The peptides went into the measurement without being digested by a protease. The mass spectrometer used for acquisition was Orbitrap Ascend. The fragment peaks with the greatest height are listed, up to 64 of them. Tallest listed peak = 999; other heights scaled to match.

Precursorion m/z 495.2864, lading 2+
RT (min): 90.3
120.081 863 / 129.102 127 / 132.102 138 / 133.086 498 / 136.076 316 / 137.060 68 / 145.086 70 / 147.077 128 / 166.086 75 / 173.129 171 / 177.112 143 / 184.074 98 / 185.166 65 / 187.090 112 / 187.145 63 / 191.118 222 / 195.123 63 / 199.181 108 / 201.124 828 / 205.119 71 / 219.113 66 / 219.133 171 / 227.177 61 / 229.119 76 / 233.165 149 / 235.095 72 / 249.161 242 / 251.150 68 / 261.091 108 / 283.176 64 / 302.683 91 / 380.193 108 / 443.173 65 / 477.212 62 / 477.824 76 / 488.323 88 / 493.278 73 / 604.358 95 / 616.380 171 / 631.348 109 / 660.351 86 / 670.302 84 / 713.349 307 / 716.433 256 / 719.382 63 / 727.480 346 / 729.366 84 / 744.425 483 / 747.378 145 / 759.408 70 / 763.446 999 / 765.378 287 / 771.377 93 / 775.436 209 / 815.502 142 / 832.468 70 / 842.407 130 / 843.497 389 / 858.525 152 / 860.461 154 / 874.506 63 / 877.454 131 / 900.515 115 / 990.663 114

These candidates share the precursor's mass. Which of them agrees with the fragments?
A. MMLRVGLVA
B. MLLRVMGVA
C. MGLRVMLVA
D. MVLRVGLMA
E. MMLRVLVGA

Candidate E. Looking at matched b and y ions, we get 4 for A, 3 for B, 2 for C, 2 for D and 7 for E.

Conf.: very strong, 99%
Identified fragments:
744.425  b6
843.497  b7
727.480  y7
716.433  a6
858.525  y8
815.502  a7
147.077  y2
900.515  b8
631.348  b5
235.095  a2